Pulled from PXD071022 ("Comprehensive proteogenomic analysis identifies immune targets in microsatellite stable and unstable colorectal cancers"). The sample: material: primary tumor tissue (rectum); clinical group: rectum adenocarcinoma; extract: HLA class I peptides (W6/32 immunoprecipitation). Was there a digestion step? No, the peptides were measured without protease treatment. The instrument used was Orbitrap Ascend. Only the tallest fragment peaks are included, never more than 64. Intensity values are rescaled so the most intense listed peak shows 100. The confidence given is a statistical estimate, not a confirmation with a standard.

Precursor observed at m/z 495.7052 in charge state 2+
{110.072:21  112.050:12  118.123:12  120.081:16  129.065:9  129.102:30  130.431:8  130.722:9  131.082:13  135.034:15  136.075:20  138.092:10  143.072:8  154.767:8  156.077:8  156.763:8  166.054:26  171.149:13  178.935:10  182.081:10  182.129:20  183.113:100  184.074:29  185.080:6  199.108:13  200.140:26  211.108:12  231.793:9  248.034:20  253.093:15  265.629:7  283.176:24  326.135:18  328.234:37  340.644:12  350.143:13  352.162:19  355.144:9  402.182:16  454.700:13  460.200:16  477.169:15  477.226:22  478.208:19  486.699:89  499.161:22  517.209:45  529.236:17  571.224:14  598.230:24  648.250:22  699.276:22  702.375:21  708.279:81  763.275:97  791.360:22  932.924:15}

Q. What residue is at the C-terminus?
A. That is methionine (M).

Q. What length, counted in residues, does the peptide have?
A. Number of residues: 8.

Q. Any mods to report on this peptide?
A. Yes. Modification(s): oxidation on M8.

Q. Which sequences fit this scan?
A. QVDMDHVM[+15.9949]
P(correct): 99%
Not ruled out: -

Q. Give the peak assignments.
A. y6 = 763.275, precursor-18^2 = 486.699, b6-18 = 708.279, y4 = 517.209, y1 = 166.054, a2 = 200.140, internal DMDH = 499.161, y6-64 = 699.276, y5 = 648.250, imm H = 110.072, internal DHV = 352.162, b3-17 = 326.135, y3 = 402.182, b5-18 = 571.224, b2-17 = 211.108

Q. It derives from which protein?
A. Phospholipase ABHD3 (ABHD3, Q8WU67), residues 289 to 296.